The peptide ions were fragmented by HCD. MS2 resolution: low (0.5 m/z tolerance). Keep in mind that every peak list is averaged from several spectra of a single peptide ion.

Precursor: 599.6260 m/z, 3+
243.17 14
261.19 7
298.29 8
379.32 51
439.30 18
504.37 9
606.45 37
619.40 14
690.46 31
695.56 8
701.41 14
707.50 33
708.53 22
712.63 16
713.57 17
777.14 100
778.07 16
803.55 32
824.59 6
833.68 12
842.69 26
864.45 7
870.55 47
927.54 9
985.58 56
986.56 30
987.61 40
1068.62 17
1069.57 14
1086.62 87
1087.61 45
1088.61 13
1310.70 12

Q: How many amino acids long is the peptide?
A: Number of residues: 15.

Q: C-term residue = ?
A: The residue is arginine (R).

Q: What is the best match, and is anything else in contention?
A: LIEMSHTDYTNIFGR (98%)

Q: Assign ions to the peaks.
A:
m/z 379.32: y3
m/z 606.45: y5
m/z 690.46: y6-NH3
m/z 707.50: y6
m/z 712.63: y12-H2O(2+)
m/z 777.14: y13-H2O(2+)
m/z 833.68: y14-H2O(2+)
m/z 842.69: y14(2+)
m/z 870.55: y7
m/z 927.54: b8
m/z 985.58: y8
m/z 986.56: y8 M+1
m/z 1068.62: y9-H2O
m/z 1069.57: y9-H2O M+1
m/z 1086.62: y9
m/z 1087.61: y9 M+1
m/z 1310.70: y11